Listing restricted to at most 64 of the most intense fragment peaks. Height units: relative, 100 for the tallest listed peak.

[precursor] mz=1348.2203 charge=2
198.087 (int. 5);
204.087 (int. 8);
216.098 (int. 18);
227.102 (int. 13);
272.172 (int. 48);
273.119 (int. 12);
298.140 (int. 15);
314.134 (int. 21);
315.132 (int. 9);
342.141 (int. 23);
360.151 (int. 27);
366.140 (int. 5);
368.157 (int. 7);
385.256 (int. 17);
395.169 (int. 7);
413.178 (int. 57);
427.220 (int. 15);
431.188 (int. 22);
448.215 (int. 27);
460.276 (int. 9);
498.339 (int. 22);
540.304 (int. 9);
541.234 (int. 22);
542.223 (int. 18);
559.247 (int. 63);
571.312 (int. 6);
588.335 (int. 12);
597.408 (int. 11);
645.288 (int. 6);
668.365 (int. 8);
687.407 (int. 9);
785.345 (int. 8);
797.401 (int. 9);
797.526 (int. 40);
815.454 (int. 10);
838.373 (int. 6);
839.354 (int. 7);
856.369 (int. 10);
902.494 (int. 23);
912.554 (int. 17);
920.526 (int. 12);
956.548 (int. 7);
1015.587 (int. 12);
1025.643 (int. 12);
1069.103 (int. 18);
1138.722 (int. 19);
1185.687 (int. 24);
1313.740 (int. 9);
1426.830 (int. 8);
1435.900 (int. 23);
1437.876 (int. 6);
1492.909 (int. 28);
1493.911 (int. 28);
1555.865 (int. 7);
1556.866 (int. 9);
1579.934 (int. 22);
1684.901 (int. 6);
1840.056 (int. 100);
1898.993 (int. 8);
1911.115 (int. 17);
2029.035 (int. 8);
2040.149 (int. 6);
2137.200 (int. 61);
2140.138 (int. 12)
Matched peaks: {"314.134": "b(3)", "427.220": "b(4)", "460.276": "y(4)", "540.304": "b(5)", "571.312": "y(5)-17", "588.335": "y(5)", "668.365": "b(6)", "687.407": "y(6)", "797.401": "b(7)", "815.454": "y(7)", "902.494": "y(8)", "1015.587": "y(9)", "1185.687": "y(11)", "1313.740": "y(12)", "1426.830": "y(13)", "1555.865": "y(14)", "1556.866": "y(14) isotope", "1898.993": "y(17)"}
Match: SPEILQESQQELQGLLSQVQALEK 0.90
Modifications: none; Molecular formula: C116H195N31O42; Precursor error: +6.8 ppm; Intensity explained: 18%; Bond coverage: 15 of 23; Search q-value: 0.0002; Measured neutral mass: 2694.426 Da

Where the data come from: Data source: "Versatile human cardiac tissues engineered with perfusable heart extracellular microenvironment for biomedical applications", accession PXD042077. Sampled organism(s): Sus scrofa domesticus. Porcine hearts decellularized and processed to ECM hydrogel; bottom-up proteomics digestion; LC-MS/MS on Q Exactive HF. The peptides come from proteins digested with trypsin. Acquisition: HCD on Q Exactive HF.